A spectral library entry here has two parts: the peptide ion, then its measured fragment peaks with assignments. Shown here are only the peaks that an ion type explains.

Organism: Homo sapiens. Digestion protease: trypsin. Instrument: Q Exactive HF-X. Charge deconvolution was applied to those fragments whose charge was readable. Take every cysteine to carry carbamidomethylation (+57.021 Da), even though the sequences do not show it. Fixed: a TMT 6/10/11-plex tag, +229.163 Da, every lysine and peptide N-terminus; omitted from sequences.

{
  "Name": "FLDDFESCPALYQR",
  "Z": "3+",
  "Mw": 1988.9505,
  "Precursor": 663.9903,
  "peak_mz": [101.071, 102.055, 112.087, 120.081, 133.043, 136.076, 141.103, 158.093, 169.098, 175.119, 220.076, 230.171, 248.071, 277.119, 282.182, 286.152, 292.130, 303.179, 329.129, 349.245, 377.240, 445.246, 449.216, 462.329, 466.242, 490.324, 562.302, 579.327, 605.352, 650.364, 702.369, 720.379, 730.391, 747.417, 839.452, 867.448, 907.448, 968.497, 994.481, 995.484, 996.491, 1055.529, 1065.512, 1083.522],
  "relInt": [25, 208, 13, 636, 221, 134, 82, 31, 183, 204, 14, 315, 32, 34, 119, 67, 53, 55, 37, 47, 152, 24, 49, 14, 136, 93, 12, 155, 215, 174, 12, 999, 49, 819, 79, 260, 69, 48, 50, 53, 141, 15, 70, 29],
  "annotation": ["imm Q", "imm E", "imm R-NH3", "imm F", "imm C(cam)", "imm Y", "internal PA-CO", "y1-NH3", "internal PA", "y1", "internal SC-CO", "cleaved tag", "internal SC", "internal FE", "internal PAL", "y2-NH3", "internal YQ", "y2", "internal CPA", "a1", "b1", "internal PALY", "y3-NH3", "a2", "y3", "b2", "y4-NH3", "y4", "b3", "y5", "b4-H2O", "b4", "y6-NH3", "y6", "a5", "b5", "y7", "a6", "y8", "p++", "b6", "a7", "b7-H2O", "b7"]
}
Posterior probability: 0.99

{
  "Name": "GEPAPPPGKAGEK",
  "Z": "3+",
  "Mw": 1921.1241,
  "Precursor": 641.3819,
  "peak_mz": [230.171, 376.277, 416.235, 556.332, 572.859, 584.325, 645.385, 1241.763, 1338.819, 1922.141],
  "relInt": [529, 81, 195, 75, 62, 160, 67, 237, 374, 999],
  "annotation": ["cleaved tag", "y1", "b2", "a4", "y7++", "b4", "b9++", "y8", "y9", "p"]
}
Posterior probability: 0.99

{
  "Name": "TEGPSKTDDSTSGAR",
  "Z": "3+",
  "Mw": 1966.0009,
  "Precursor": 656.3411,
  "peak_mz": [112.087, 158.093, 175.120, 229.130, 230.171, 286.152, 303.224, 331.219, 373.185, 432.266, 460.262, 517.283, 578.291, 693.319, 1058.630, 1274.705, 1389.729, 1577.802],
  "relInt": [91, 212, 739, 72, 999, 122, 159, 214, 56, 110, 367, 134, 829, 505, 202, 463, 823, 81],
  "annotation": ["imm R-NH3", "y1-NH3", "y1", "y2-NH3", "cleaved tag", "y3-NH3", "a1", "b1", "y4-NH3", "a2", "b2", "b3", "y6", "y7", "b6", "b8", "b9", "b11"]
}
Posterior probability: 0.99

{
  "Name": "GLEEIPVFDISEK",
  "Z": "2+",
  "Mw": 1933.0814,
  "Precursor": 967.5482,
  "peak_mz": [102.055, 120.081, 169.134, 173.129, 183.113, 183.150, 197.129, 201.124, 211.145, 215.140, 217.083, 229.119, 230.171, 243.135, 259.198, 287.193, 344.198, 372.282, 376.277, 400.277, 459.225, 487.310, 501.325, 505.319, 529.320, 572.309, 592.352, 630.368, 658.363, 705.437, 743.453, 771.448, 820.465, 868.501, 1066.602, 1145.647, 1163.656, 1229.665, 1276.743],
  "relInt": [40, 160, 68, 18, 22, 31, 74, 33, 24, 26, 16, 22, 999, 24, 28, 151, 18, 102, 365, 123, 122, 17, 74, 97, 289, 27, 209, 235, 952, 261, 185, 417, 68, 42, 25, 20, 439, 91, 35],
  "annotation": ["imm E", "imm F", "internal PV-CO", "internal IS-CO", "internal IS-H2O", "internal IP-CO", "internal PV", "internal IS", "internal IP", "internal LE-CO", "internal SE", "internal DI", "cleaved tag", "internal LE", "a1", "b1", "internal PVF", "a2", "y1", "b2", "internal PVFD", "y2-H2O", "a3", "y2", "b3", "internal PVFDI", "y3", "a4", "b4", "y4", "a5", "b5", "y5", "b6", "y7", "y8-H2O", "y8", "b9", "y9"]
}
Posterior probability: 0.99